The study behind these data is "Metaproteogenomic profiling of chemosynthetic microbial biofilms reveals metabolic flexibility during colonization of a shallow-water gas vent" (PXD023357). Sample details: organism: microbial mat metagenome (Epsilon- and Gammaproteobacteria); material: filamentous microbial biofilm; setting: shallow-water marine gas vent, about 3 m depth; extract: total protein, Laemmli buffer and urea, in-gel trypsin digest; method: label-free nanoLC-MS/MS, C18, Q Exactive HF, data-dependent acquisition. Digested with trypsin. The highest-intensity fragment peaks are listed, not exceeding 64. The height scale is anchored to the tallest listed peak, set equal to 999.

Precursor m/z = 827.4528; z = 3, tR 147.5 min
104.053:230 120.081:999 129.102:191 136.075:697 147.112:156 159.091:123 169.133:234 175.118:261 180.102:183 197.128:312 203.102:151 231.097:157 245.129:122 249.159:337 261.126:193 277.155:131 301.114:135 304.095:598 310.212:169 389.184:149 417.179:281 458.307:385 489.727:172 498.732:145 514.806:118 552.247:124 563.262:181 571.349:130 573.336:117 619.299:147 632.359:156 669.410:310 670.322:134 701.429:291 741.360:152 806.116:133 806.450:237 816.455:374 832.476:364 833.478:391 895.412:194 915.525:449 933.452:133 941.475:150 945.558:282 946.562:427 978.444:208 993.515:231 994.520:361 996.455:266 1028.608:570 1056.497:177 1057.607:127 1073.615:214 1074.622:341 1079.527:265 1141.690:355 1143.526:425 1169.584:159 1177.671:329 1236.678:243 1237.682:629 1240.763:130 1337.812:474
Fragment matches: {"y_1": 175.12, "y_4": 458.31, "y_5": 573.34, "y_6": 701.43, "y_7": 816.46, "y_8": 915.53, "y_9": 1028.61, "y_9^2": 514.81, "y_10": 1141.69, "y_10^2": 571.35, "y_11": 1240.76, "y_12": 1337.81, "y_12^2": 669.41, "b_5": 619.30, "b_7": 895.41, "b_8": 996.46, "b_8^2": 498.73, "b_9": 1143.53, "b_11^2": 670.32, "b_8-H2O": 978.44, "b_8-H2O^2": 489.73, "b_9-CH4SO": 1079.53, "b_9-H2O^2": 563.26, "parent-CH4SO^3": 806.12, "PV-CO internal": 169.13, "PV internal": 197.13, "ET-CO internal": 203.10, "ET internal": 231.10, "FP internal": 245.13, "PVI internal": 310.21, "imm M": 104.05, "imm F": 120.08, "parent-CH4SO^3+i": 806.45}
Best candidate: RM[+15.9949]PAFFETFPVILVDKDGIIR
Confidence: 99%
Modifications: oxidation on M2; Elemental formula: C116H182N28O30S; Mass error: +2.8 ppm; Matched intensity: 52%; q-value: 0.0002; Precursor neutral mass: 2479.337 Da; Stretches of unproven order: R1-F5, F6-E7, G18-I20